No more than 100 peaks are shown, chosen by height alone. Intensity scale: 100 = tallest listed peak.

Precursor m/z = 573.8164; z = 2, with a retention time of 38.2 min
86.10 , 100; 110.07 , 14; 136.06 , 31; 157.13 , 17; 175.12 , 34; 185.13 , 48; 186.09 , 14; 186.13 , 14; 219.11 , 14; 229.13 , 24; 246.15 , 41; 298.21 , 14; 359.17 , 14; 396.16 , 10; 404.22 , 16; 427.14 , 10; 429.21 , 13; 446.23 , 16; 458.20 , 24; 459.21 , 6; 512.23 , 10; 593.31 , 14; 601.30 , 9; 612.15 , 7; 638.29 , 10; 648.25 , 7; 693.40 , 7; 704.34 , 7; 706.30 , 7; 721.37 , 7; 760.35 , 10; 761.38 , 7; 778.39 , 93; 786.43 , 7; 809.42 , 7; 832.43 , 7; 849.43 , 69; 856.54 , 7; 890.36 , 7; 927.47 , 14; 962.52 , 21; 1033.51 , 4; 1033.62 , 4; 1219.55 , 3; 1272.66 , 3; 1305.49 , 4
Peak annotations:
mz,ion
175.12,y1+ +R
246.15,y2+ +A
446.23,y4+ +AE
593.31,y5+ +F
721.37,y6+ +Q
778.39,y7+ +G
849.43,y8+ +A
962.52,y9+ +L
1033.51,y10+ +A
185.13,b2+ +LA
298.21,b3+ +L
229.13,y2-NH3+
429.21,y4-NH3+
704.34,y6-NH3+
760.35,y7-H2O+
761.38,y7-NH3+
832.43,y8-NH3+
157.13,a2+
186.09,int. GQ
219.11,int. FA
86.10,L/I immonium
Match: LALAGQFAEAR (0.99)
Modified residues: none | Chemical formula: C51H83N15O15 | Calculated mass: 1145.6193 Da | Precursor error: -0.9 ppm | Share of listed intensity explained: 69% | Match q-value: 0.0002 | Measured neutral mass: 1145.618 Da | Order not fixed by the main ion series: A8-E9

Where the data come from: Cleavage enzyme: trypsin.